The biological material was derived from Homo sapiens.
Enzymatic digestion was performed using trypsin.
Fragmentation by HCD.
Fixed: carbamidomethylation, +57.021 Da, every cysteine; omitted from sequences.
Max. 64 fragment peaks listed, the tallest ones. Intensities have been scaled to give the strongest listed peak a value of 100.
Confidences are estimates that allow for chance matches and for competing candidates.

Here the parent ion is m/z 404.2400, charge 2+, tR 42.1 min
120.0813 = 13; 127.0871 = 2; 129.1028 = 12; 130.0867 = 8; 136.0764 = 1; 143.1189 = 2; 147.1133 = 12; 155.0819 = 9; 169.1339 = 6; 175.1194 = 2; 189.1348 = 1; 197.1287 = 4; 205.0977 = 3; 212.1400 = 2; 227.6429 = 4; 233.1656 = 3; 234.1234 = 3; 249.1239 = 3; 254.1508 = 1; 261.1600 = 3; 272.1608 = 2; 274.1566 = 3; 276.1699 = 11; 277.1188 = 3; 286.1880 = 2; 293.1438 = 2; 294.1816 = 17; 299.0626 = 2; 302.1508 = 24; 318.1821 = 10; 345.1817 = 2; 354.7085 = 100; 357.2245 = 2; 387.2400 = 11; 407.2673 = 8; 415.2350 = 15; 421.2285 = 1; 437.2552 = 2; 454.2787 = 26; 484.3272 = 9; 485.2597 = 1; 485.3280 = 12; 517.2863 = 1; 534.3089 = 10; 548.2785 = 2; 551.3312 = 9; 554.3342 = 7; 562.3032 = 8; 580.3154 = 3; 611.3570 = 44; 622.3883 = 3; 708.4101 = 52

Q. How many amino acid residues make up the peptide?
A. 7 residues long.

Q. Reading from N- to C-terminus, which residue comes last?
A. It is lysine (K).

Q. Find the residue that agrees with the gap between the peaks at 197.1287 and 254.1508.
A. The gap comes to 57.0221. The residue that fits is glycine (G), residue mass 57.0215.

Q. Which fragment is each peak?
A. 147.1133: y1, 294.1816: y2, 407.2673: y3, 554.3342: y4, 611.3570: y5, 708.4101: y6, 354.7085: y6++, 197.1287: b2, 254.1508: b3, 129.1028: y1-H2O, 130.0867: y1-NH3, 276.1699: y2-H2O, 169.1339: a2, 127.0871: int PG-CO, 155.0819: int PG, 205.0977: int GF, 233.1656: int FL-CO, 261.1600: int FL, 302.1508: int PGF, 318.1821: int GFL, 415.2350: int PGFL, 562.3032: int PGFLF, 120.0813: imm F

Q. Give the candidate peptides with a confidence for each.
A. VPGFLFK (highly likely)

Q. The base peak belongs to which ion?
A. It is y6++ at m/z 354.7085: the last 6 residues (PGFLFK), charge 2+.